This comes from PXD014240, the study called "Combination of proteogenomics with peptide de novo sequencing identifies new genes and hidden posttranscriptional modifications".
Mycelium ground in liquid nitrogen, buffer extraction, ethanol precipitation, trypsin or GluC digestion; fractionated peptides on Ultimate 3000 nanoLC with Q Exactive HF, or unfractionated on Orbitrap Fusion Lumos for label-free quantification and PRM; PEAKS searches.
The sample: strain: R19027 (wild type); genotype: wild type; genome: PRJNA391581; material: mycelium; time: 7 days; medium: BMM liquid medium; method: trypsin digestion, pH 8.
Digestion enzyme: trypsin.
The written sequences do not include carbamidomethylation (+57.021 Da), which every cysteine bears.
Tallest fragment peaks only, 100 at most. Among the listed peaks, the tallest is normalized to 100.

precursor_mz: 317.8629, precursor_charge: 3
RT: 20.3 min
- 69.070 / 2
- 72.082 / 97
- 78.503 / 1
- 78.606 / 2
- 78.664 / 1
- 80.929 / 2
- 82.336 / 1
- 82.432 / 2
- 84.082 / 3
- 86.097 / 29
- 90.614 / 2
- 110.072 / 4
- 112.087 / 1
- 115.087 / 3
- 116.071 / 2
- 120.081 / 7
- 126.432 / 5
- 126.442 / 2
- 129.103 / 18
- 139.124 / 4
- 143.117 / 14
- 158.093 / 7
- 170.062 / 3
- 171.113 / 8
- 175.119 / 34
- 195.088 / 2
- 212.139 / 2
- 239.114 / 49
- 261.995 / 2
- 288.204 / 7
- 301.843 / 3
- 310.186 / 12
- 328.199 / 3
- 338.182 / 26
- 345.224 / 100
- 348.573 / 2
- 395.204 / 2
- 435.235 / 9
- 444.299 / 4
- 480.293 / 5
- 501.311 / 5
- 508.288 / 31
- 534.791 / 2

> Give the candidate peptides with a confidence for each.
THVIGVGLR (confidence 0.99)

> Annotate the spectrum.
72.082 = immonium V, 86.097 = immonium L/I, 110.072 = immonium H, 112.087 = immonium R-17, 143.117 = int. IG-28, 158.093 = y1-17, 171.113 = int. IG, 175.119 = y1, 239.114 = b2, 288.204 = y2, 310.186 = a3, 328.199 = y3-17, 338.182 = b3, 345.224 = y3, 480.293 = a5, 501.311 = y5, 508.288 = b5

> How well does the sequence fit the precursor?
Theoretical m/z 317.8627; mass error +0.8 ppm.